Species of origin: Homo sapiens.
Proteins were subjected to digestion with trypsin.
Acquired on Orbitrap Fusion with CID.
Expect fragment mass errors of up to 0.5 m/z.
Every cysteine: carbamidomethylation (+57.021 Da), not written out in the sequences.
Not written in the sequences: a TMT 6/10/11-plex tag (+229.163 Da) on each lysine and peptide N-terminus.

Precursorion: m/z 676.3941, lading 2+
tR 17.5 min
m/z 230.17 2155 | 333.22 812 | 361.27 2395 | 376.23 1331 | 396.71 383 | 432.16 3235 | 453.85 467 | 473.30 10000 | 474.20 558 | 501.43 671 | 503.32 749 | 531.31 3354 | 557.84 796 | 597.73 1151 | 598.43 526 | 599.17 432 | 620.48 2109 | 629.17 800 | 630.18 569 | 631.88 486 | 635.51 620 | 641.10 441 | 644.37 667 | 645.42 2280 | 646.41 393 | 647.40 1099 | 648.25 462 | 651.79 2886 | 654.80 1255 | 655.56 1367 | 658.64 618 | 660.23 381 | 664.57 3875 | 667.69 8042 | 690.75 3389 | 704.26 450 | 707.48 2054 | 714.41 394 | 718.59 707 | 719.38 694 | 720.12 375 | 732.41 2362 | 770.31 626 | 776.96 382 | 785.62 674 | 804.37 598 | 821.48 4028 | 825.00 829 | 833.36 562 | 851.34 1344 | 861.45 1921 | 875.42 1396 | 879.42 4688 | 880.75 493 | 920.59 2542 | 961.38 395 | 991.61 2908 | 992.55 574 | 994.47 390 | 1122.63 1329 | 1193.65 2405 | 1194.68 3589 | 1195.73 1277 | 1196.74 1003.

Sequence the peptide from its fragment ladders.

Precursor: m/z 676.3941; charge: 2+; neutral mass: 1350.774 Da.

From the C-terminus, the y series, with water plus one proton (19.018) as its origin:
y1 376.23: +357.21 = K(+229.16)
y2 473.30: +97.07 = P
y3 620.48: +147.18 = F
y4 707.48: +87.00 = S
y5 821.48: +114.00 = N
y6 920.59: +99.11 = V
y7 991.61: +71.02 = A
Mass difference, last y ion to MH+: 360.17 = M with the terminal +229.16

b ladder as read from the N-terminus, with a proton (1.007) as the base:
b1 361.27: +360.26 = M with the terminal +229.16
b2 432.16: +70.89 = A
b3 531.31: +99.15 = V
b4 645.42: +114.11 = N
b5 732.41: +86.99 = S
b6 879.42: +147.01 = F
Going from the last b ion to the whole peptide (MH+ minus water): 454.35 = a gap that could be K(+229.16) + P

With a calculated mass of 1350.774 Da, MAVNSFPK is the matched peptide.

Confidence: 99%
Fragment assignments: 333.22 [a1]; 361.27 [b1]; 376.23 [y1]; 432.16 [b2]; 473.30 [y2]; 474.20 [y2 isotope]; 503.32 [a3]; 531.31 [b3]; 620.48 [y3]; 645.42 [b4]; 646.41 [b4 isotope]; 667.69 [prec-H2O^2+]; 707.48 [y4]; 714.41 [b5-H2O]; 732.41 [b5]; 804.37 [y5-NH3]; 821.48 [y5]; 861.45 [b6-H2O]; 879.42 [b6]; 920.59 [y6]; 991.61 [y7]; 992.55 [y7 isotope]